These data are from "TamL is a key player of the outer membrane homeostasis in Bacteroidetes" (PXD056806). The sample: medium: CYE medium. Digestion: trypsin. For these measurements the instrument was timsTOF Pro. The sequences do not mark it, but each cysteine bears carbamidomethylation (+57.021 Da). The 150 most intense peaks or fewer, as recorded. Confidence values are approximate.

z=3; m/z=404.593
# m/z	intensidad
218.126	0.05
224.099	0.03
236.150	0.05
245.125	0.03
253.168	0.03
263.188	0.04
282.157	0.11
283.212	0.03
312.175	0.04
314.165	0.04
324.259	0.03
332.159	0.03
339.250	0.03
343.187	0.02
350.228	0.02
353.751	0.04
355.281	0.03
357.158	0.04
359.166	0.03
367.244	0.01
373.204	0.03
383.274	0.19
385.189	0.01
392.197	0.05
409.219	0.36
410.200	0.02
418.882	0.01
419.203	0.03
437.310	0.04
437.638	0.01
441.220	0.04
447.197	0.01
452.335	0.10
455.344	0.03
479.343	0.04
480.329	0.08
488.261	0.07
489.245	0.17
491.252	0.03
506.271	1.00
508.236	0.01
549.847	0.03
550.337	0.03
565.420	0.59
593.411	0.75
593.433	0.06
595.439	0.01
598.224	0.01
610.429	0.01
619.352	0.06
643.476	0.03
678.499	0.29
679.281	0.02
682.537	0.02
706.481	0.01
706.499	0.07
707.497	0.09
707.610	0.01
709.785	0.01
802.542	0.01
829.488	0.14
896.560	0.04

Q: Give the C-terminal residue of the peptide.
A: Arginine (R)

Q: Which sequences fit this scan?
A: IIRPLLPFSR
How sure: 99%

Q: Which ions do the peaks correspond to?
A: 245.125 is y2-NH3, 332.159 is int PFS, 353.751 is b6²⁺, 355.281 is a3, 367.244 is int IRP, 383.274 is b3, 392.197 is y3-NH3, 409.219 is y3, 452.335 is a4, 480.329 is b4, 488.261 is y4-H2O, 489.245 is y4-NH3, 506.271 is y4, 549.847 is y9²⁺, 565.420 is a5, 593.411 is b5, 619.352 is y5, 678.499 is a6, 706.499 is b6, 829.488 is y7

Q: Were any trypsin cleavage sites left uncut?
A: It has none.

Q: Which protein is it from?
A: tRNA(Ile)-lysidine synthase (tilS, A0A1M5PZZ2), residues 184 to 193.